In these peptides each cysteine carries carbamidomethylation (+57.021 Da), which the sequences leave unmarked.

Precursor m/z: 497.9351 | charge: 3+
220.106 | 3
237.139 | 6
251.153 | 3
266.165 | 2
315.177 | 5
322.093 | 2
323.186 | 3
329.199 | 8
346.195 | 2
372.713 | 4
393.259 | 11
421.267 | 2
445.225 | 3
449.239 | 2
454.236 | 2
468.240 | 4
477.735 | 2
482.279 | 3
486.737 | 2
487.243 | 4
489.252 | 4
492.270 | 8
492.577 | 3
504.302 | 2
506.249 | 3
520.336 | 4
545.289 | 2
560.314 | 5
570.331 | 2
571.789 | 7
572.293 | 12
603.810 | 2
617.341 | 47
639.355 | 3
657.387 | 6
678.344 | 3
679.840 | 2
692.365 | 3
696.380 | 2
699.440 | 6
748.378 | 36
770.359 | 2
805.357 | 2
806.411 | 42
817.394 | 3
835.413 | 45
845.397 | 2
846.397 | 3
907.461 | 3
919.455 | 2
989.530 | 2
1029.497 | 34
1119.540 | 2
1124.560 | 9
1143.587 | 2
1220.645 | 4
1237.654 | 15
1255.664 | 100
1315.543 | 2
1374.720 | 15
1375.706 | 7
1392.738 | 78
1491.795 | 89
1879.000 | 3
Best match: VHLIGHSMGGQTVR
Probability correct: 0.99
Other candidates: none found
Modifications: none
Chemical formula: C63H106N22O18S
Mass error: +3.9 ppm
Intensity explained: 76%
Cleavages seen: 9 of 13
Precursor neutral mass: 1490.783 Da
Fragment assignments:
237.139 → b2
251.153 → internal HL
329.199 → b6++
372.713 → b7++
477.735 → y9-H2O++
486.737 → y9++
506.249 → y10-H2O++
520.336 → b5
560.314 → y5
571.789 → y11++
617.341 → y6
657.387 → b6
748.378 → y7
817.394 → y8-H2O
835.413 → y8
1029.497 → y10
1124.560 → y11-H2O
1237.654 → y12-H2O
1255.664 → y12
1374.720 → y13-H2O
1375.706 → y13-NH3
1392.738 → y13
1491.795 → p

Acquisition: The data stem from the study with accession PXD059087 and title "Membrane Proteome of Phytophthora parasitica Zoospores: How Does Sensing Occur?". Sample from Phytophthora nicotianae. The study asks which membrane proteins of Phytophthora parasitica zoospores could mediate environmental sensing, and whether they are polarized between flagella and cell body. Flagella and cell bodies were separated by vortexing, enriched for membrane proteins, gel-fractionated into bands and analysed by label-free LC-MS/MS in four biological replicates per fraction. Proteolysis was carried out with trypsin. Data acquired on timsTOF Pro.